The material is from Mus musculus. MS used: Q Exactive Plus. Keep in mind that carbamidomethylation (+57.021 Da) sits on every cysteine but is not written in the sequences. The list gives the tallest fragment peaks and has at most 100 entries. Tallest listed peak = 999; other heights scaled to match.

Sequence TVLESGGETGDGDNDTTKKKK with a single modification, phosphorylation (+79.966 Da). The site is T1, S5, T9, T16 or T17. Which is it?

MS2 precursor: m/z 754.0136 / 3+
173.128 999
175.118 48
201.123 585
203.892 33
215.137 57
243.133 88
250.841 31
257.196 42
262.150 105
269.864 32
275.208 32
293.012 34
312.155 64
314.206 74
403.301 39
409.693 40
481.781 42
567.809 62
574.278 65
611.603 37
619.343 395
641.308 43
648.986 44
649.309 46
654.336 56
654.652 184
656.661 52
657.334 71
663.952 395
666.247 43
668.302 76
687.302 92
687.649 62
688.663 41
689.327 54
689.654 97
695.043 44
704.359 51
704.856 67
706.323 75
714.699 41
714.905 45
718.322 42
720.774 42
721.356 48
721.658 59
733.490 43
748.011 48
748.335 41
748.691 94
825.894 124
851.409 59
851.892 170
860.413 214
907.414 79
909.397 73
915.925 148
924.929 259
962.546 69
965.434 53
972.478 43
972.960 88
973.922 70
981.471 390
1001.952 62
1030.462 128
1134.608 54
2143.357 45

The peptide is TVLES(+79.97)GGETGDGDNDTTKKKK, with the modification on S5. The observation of b2 at 201.123, b3 at 314.206 and y19²⁺ at 1030.462 is consistent with S5 and inconsistent with T1. The ion evidence from y13²⁺ at 704.359 and y16²⁺ at 825.894 matches a modified S5 and not a modification on T9. Agreement with y10²⁺ at 567.809, y16²⁺ at 825.894 and y8 at 962.546 is found for S5 but not for T16.

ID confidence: 0.98
Fragment assignments: 173.128 a2; 201.123 b2; 215.137 int. LE-CO; 243.133 int. LE; 257.196 y2-H2O; 275.208 y2; 314.206 b3; 403.301 y3; 481.781 y8²⁺; 567.809 y10²⁺; 687.302 y19³⁺; 704.359 y13²⁺; 704.856 y13²⁺+i; 721.356 p-H3PO4³⁺; 733.490 y6; 748.011 p-H2O³⁺; 748.335 p-NH3³⁺; 825.894 y16²⁺; 860.413 y17-H3PO4²⁺; 909.397 y17²⁺; 924.929 y18-H3PO4²⁺; 962.546 y8; 973.922 y18²⁺; 981.471 y19-H3PO4²⁺; 1030.462 y19²⁺; 1134.608 y10